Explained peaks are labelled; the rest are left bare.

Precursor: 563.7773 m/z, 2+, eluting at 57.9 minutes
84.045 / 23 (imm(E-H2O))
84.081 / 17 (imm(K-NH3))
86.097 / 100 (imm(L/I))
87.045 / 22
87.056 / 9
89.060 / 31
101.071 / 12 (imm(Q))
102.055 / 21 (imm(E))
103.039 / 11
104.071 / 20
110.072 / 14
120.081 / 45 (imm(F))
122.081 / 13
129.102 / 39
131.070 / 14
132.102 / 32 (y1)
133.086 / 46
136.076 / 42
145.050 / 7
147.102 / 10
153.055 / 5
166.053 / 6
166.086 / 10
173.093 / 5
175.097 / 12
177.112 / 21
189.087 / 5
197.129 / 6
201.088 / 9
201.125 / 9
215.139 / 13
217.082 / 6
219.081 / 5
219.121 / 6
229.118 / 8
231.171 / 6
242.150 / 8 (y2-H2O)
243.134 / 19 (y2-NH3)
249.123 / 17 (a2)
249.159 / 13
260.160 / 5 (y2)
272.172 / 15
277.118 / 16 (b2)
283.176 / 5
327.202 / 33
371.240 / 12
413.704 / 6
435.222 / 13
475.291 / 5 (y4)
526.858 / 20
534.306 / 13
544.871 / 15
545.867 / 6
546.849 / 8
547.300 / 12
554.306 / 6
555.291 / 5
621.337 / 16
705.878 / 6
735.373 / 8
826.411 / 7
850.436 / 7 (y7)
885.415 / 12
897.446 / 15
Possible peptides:
#1 FEM(+15.99)DISKQL | secure, 99%
Mass error: +2.2 ppm | From protein: TBC1 domain family member 4 (TBC1D4, O60343) | Position in protein: 1164-1172 | Species: Homo sapiens | Stretches of unproven order: F1-E2, M3-I5, S6-K7

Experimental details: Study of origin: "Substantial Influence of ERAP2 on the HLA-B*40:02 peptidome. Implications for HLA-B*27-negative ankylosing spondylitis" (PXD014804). Material from Homo sapiens was analysed. Sample conditions: strain: HMy2.C1R transfected with HLA-B*40:02; material: B lymphoblastoid cells; extract: HLA class I-bound peptides (W6/32 immunoaffinity, acid elution). Digestion: none; peptides measured without protease treatment. The fragmentation method was HCD, and the measurements were made on Q Exactive.